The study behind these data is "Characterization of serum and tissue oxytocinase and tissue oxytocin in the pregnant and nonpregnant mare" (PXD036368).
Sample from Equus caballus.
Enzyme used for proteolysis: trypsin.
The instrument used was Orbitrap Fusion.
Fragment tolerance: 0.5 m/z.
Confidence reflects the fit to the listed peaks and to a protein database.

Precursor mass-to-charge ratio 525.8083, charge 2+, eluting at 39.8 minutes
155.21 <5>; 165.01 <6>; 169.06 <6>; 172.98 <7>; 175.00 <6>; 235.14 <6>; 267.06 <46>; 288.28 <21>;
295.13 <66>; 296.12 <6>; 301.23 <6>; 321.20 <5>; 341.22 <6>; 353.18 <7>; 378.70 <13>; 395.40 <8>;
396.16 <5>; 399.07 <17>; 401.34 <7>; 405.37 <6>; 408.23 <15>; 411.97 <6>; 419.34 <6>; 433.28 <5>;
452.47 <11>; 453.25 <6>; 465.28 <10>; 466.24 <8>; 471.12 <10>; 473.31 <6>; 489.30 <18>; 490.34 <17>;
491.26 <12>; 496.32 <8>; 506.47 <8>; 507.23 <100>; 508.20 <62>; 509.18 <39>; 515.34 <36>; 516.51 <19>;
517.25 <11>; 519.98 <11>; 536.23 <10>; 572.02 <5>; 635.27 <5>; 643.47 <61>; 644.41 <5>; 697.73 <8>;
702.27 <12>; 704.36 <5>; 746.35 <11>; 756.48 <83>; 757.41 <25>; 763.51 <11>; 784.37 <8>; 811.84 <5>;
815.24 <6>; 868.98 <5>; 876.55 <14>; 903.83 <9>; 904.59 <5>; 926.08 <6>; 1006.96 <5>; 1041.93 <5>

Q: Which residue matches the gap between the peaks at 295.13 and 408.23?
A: The two peaks differ by 113.10; this matches leucine or isoleucine (L/I), residue mass 113.08.

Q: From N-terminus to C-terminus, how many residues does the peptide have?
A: Length: 8 residues.

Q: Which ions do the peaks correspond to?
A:
175.00: y1
288.28: y2
401.34: y3
515.34: y4
643.47: y5
756.48: y6
378.70: y6^2+
452.47: y7^2+
295.13: b2
408.23: b3
536.23: b4
763.51: b6
876.55: b7
746.35: b6-NH3
267.06: a2
644.41: y5 M+1
757.41: y6 M+1

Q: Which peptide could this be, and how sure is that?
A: FFIQNILR (99%)

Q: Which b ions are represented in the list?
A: b2, b3, b4, b6 and b7.